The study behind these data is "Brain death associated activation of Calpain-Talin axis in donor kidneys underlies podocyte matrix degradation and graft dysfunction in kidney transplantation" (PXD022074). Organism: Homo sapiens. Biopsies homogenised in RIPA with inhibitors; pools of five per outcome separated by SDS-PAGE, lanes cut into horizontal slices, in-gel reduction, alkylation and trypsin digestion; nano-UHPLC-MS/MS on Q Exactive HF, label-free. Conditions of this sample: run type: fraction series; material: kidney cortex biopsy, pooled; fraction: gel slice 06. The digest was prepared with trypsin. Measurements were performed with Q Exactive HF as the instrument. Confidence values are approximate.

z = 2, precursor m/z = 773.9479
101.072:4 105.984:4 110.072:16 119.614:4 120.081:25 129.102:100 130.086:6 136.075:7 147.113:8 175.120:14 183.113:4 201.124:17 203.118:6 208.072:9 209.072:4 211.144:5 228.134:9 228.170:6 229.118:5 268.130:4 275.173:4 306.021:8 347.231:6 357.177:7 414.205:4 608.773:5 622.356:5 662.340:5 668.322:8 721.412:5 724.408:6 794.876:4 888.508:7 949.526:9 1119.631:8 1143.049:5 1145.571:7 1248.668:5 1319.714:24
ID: VKAEGILDVFQTVK, 99%
Calculated monoisotopic mass: 1545.8766 Da; Intensity explained: 57%; From protein: Receptor-type tyrosine-protein phosphatase alpha (PTPRA, P18433); Residues: 752-765; Order taken from the database: G5-I6, L7-D8, F10-Q11, T12-V13
Peak labels: y1 +K 147.113, y3 +TV 347.231, y5 +FQ 622.356, y6 +V 721.412, y8 +LD 949.526, y10 +GI 1119.631, y11 +E 1248.668, y12 +A 1319.714, y13^2+ +K 724.408, b2 +VK 228.170, y1-H2O 129.102, y1-NH3 130.086, b2-NH3 211.144, imm Q 101.072, imm F 120.081